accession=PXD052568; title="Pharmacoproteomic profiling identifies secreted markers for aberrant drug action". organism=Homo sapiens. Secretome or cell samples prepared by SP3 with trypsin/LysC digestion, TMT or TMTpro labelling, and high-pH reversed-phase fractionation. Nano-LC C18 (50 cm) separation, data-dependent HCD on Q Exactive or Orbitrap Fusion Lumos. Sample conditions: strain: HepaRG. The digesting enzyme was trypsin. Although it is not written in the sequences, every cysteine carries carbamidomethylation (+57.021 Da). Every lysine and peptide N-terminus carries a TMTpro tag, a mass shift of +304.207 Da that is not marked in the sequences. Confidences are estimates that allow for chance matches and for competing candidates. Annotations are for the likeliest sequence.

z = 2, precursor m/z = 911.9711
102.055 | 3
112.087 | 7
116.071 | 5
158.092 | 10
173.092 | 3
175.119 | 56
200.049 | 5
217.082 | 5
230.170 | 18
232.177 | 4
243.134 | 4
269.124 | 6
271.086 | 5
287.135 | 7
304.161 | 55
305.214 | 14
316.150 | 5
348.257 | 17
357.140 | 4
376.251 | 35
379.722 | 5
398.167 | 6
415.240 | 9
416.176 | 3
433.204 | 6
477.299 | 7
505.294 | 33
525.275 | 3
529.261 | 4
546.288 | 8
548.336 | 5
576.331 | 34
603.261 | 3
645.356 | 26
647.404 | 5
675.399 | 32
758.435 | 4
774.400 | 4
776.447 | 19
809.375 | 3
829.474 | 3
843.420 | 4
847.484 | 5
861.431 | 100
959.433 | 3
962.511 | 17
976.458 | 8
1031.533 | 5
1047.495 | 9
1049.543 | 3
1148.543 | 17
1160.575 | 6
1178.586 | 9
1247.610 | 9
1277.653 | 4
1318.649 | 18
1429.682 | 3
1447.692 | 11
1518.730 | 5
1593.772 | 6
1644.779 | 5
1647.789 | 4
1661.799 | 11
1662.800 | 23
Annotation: E immonium = 102.055, R-17 immonium = 112.087, y(1)-17 = 158.092, internal TA = 173.092, y(1) = 175.119, internal SE = 217.082, internal LE = 243.134, y(2)-17 = 287.135, y(2) = 304.161, cleaved tag = 305.214, internal SEV = 316.150, a(1) = 348.257, b(1) = 376.251, y(3)-17 = 416.176, y(3) = 433.204, a(2) = 477.299, b(2) = 505.294, y(4)-17 = 529.261, y(4) = 546.288, a(3) = 548.336, b(3) = 576.331, y(5) = 645.356, a(4) = 647.404, b(4) = 675.399, b(5)-18 = 758.435, y(6) = 774.400, b(5) = 776.447, b(6)-18 = 829.474, y(7)-18 = 843.420, b(6) = 847.484, y(7) = 861.431, y(8)-17 = 959.433, b(7) = 962.511, y(8) = 976.458, b(8)-18 = 1031.533, y(9) = 1047.495, b(8) = 1049.543, y(10) = 1148.543, b(9)-18 = 1160.575, b(9) = 1178.586, y(11) = 1247.610, b(10) = 1277.653, y(12) = 1318.649, y(13)-18 = 1429.682, y(13) = 1447.692
Best candidate: AEAVTADSEVLEER
Match confidence: 99%
Other possibilities: none in contention
Backbone bonds with an ion: 13 of 13 | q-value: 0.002 | Peptide ends: one end was not made by the enzyme